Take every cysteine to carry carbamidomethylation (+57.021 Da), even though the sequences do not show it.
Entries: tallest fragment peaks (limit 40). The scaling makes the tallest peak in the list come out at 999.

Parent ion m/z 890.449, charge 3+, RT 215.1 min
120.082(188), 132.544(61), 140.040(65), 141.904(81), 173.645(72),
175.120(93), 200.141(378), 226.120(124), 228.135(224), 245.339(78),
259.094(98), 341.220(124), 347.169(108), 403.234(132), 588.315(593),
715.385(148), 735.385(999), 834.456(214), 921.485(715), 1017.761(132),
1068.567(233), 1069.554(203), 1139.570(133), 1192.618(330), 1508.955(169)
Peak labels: y6 = 735.385 | y8 = 921.485 | y5 = 588.315 | a2 = 200.141 | y9 = 1068.567 | b2 = 228.135 | y7 = 834.456 | immonium F = 120.082 | b6 = 715.385 | y3 = 403.234 | int(PQ) = 226.120 | int(EE) = 259.094 | y1 = 175.120
Sequence: NLPQYVSNELLEEAFSVFGQVER isolated at M+1 (0.60); alternatively NLPQYVSN[+0.9840]ELLEEAFSVFGQVER (0.25)
Protein match: Non-POU domain-containing octamer-binding protein (NONO, Q15233); Protein's organism: Homo sapiens; Precursor neutral mass: 2668.325 Da (M+1 peak)

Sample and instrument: The biological material was derived from Homo sapiens. The sample: strain: MDA-MB-231 bone tropic 1833 subclone; material: conditioned medium (secretome); treatment: normoxia (21% oxygen); time: 24 h; medium: serum-free DMEM; method: label-free. Protein cleavage by trypsin. Peptide fragmentation: HCD.